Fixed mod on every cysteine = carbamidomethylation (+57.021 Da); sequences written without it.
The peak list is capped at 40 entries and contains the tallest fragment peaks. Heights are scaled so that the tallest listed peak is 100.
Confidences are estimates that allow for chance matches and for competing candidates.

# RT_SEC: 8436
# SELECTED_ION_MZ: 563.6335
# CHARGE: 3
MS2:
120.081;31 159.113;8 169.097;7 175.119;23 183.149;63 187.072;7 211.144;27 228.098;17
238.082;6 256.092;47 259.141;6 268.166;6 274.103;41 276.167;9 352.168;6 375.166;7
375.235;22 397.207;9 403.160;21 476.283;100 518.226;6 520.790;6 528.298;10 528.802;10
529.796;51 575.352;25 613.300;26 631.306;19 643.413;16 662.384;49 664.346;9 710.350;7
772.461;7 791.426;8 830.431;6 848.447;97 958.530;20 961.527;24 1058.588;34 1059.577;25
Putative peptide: DGTFPLPIGESVTVTR (99%)
PTMs: none
Mass error: +0.3 ppm
Explained intensity: 84%
Cleavages seen: 12 of 15
Source protein: Intercellular adhesion molecule 1 (ICAM1, P05362)
Location: 434-449
Protein's organism: Homo sapiens
Observed mass: 1687.879 Da
Order not fixed by the main ion series: D1-T3, F4-P5
Fragment matches: 175.119 (y1 +R) | 276.167 (y2 +T) | 375.235 (y3 +V) | 476.283 (y4 +T) | 575.352 (y5 +V) | 662.384 (y6 +S) | 791.426 (y7 +E) | 848.447 (y8 +G) | 961.527 (y9 +I) | 1058.588 (y10 +P) | 529.796 (y10(2+)) | 274.103 (b3 +DGT) | 518.226 (b5 +FP) | 631.306 (b6 +L) | 259.141 (y2-17) | 830.431 (y8-18) | 520.790 (y10-18(2+)) | 256.092 (b3-18) | 403.160 (b4-18) | 613.300 (b6-18) | 710.350 (b7-18) | 183.149 (PL-28 internal) | 187.072 (GE internal) | 211.144 (PL internal) | 268.166 (PIG internal) | 397.207 (PIGE internal) | 120.081 (imm(F))

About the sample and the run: Sample source (organism): Homo sapiens. Sample conditions: strain: OVCAR5; material: exosomes from cell culture; health: epithelial ovarian cancer; method: Q Exactive LC-MS/MS. Protein cleavage by trypsin. The method of fragmentation was HCD.